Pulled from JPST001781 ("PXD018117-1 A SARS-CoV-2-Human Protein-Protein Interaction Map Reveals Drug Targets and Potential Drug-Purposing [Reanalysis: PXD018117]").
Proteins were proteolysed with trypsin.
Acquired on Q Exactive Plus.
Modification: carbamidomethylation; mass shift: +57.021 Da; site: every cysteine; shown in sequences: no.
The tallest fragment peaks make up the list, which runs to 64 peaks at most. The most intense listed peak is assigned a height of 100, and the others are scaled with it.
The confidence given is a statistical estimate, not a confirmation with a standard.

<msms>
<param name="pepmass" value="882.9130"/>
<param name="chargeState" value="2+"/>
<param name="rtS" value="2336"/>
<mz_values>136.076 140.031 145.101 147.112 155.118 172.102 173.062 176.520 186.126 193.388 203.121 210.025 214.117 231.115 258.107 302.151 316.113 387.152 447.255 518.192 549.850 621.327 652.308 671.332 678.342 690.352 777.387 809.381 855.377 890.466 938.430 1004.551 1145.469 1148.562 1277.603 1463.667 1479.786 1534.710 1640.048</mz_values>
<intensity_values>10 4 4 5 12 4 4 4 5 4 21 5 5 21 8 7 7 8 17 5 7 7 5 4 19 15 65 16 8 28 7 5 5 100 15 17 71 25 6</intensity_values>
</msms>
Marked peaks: y1+ +K 147.112; y5+ 621.327; y6+ +G 678.342; y7+ +M 809.381; y8+ +E 938.430; y10+ +PL 1148.562; y11+ +E 1277.603; y13+ +GE 1463.667; y14+ +A 1534.710; b2+ +VM 231.115; b3+ +A 302.151; a2+ 203.121; int. AGE 258.107; int. GEE 316.113; int. AGEE 387.152
Likeliest peptide: VMAGEEPLEMGPTEFK [99%]
Modifications: none | Monoisotopic mass: 1763.8110 Da | Precursor mass error: +0.2 ppm | Observed mass: 1763.811 Da | Order not shown by the fragments: V1-M2, G4-E5, P7-L8, P12-F15